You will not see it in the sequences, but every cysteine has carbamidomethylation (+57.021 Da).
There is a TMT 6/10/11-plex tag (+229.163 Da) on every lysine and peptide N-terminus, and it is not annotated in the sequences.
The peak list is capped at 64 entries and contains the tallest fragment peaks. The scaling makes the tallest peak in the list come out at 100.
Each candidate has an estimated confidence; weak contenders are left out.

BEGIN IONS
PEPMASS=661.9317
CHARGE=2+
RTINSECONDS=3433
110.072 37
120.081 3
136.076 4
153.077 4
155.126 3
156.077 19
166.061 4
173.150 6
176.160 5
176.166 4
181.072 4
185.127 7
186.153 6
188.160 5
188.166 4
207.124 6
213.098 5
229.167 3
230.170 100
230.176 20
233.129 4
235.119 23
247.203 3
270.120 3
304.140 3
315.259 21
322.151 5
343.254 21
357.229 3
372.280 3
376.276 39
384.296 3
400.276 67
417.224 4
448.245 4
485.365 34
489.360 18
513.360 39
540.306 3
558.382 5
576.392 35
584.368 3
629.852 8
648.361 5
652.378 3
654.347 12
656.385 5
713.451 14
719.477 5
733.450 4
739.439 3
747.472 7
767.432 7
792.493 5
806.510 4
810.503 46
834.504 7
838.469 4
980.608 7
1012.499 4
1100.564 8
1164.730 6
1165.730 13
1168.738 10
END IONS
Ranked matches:
1. IGLPHSIK, near certain
PTMs: only the fixed ones; Chemical formula: C56[13C]8H109N13[15N]2O14; Precursor error: +0.1 ppm; Share of listed intensity explained: 71%; Bond coverage: 7 of 7; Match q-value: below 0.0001; Protein: RNA-binding protein 39 (RBM39, Q14498); Position in protein: 112-119; Species: Homo sapiens; Neutral mass: 1321.849 Da
Fragment matches:
m/z 110.072: immonium H
m/z 207.124: int PH-28
m/z 230.170: cleaved tag
m/z 235.119: int PH
m/z 304.140: int PHS-18
m/z 315.259: a1
m/z 322.151: int PHS
m/z 343.254: b1
m/z 357.229: y4^2
m/z 372.280: a2
m/z 376.276: y1
m/z 400.276: b2
m/z 485.365: a3
m/z 489.360: y2
m/z 513.360: b3
m/z 558.382: y3-18
m/z 576.392: y3
m/z 713.451: y4
m/z 719.477: a5
m/z 747.472: b5
m/z 792.493: y5-18
m/z 806.510: a6
m/z 810.503: y5
m/z 834.504: b6
m/z 980.608: y7

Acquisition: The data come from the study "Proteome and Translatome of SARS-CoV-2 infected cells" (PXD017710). Derived from Homo sapiens. The sample: run type: fraction series; material: cells; fraction: 7. Enzyme: trypsin. Tandem mass spectra were obtained on Q Exactive HF by means of HCD fragmentation.